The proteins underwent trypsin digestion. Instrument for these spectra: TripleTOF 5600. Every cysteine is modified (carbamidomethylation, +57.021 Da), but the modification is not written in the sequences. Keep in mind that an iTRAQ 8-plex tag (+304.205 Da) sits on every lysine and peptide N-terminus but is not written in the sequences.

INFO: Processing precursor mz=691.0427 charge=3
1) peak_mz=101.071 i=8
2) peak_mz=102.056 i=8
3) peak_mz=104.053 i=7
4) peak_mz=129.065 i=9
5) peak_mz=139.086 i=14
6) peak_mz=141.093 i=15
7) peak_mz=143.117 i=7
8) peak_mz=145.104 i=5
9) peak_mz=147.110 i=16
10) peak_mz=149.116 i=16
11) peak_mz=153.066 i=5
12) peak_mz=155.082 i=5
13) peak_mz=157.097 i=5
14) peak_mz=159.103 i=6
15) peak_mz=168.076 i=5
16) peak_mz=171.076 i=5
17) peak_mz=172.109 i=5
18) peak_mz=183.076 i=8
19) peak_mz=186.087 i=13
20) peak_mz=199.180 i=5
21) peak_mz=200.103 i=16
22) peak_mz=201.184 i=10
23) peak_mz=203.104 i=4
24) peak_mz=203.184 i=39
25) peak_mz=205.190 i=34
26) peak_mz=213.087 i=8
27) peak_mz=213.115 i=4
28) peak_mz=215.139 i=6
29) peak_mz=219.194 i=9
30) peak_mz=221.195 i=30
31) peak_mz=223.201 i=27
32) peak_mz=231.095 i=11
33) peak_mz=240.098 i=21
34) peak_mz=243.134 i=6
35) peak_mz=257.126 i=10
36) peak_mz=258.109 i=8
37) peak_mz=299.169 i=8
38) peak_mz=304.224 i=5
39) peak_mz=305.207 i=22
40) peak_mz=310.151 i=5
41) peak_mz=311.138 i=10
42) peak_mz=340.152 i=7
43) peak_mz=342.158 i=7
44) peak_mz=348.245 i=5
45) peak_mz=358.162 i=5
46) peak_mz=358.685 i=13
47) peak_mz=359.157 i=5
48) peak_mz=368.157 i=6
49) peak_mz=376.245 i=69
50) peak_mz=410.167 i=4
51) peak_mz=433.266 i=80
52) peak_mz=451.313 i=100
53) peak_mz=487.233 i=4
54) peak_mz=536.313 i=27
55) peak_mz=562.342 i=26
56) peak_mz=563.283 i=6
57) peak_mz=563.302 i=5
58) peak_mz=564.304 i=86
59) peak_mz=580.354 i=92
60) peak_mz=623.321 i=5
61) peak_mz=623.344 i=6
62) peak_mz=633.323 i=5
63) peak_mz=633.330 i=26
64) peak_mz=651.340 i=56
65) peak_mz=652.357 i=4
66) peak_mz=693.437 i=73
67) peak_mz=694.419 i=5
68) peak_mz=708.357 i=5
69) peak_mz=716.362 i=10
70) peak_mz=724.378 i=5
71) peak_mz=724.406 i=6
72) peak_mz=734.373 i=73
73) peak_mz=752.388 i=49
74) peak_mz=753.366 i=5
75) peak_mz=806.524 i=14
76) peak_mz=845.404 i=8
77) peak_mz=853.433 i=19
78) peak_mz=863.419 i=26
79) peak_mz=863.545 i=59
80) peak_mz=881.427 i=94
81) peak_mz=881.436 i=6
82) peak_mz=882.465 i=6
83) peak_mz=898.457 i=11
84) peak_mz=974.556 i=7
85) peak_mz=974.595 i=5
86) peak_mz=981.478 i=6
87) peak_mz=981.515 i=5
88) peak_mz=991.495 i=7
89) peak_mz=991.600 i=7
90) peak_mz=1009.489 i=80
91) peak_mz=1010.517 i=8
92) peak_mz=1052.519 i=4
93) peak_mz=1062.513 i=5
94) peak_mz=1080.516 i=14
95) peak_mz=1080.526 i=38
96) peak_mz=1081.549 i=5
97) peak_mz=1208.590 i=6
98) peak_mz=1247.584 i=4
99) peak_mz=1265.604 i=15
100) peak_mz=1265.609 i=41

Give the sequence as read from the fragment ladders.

For precursor m/z 691.0427 and charge 3+: neutral mass 2070.106 Da.

We read the y series from the C-terminus, starting from water plus a proton (19.018):
y1 451.313: +432.295 = K(+304.21)
y2 580.354: +129.041 = E
y3 693.437: +113.083 = L/I
y4 806.524: +113.087 = L/I
y5 863.545: +57.021 = G
y6 991.600: +128.055 = Q
From: last y ion; to: whole peptide (MH+); difference: 1079.51 = an unresolved gap

From a start of one proton (1.007), the b ions read from the N-terminal end:
b1 376.245: +375.238 = A with the terminal +304.21
b2 433.266: +57.021 = G
b3 564.304: +131.038 = M
b4 651.340: +87.036 = S
b5 752.388: +101.048 = T
b6 881.436: +129.048 = E
b7 1009.489: +128.053 = Q
b8 1080.526: +71.037 = A
b9 1208.590: +128.064 = Q
b10 1265.609: +57.019 = G

The matched peptide reads AGMSTEQAQGLLEK and has a calculated mass of 2070.124 Da. Caveat: nothing in these steps tells L from I.

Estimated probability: 99%
Peaks accounted for: 451.313 (y1); 580.354 (y2); 693.437 (y3); 806.524 (y4); 863.545 (y5); 991.600 (y6); 376.245 (b1); 433.266 (b2); 564.304 (b3); 651.340 (b4); 752.388 (b5); 881.436 (b6); 1009.489 (b7); 1080.526 (b8); 1208.590 (b9); 1265.609 (b10); 562.342 (y2-H2O); 974.595 (y6-NH3); 633.330 (b4-H2O); 734.373 (b5-H2O); 863.419 (b6-H2O); 991.495 (b7-H2O); 1062.513 (b8-H2O); 1247.584 (b10-H2O); 536.313 (a3); 623.344 (a4); 853.433 (a6); 172.109 (int. QA-CO); 186.087 (int. QG); 200.103 (int. QA); 213.087 (int. TE-H2O); 215.139 (int. LE-CO); 231.095 (int. TE); 240.098 (int. EQ-H2O); 243.134 (int. LE); 258.109 (int. EQ); 299.169 (int. QGL); 101.071 (immonium Q); 102.056 (immonium E); 104.053 (immonium M)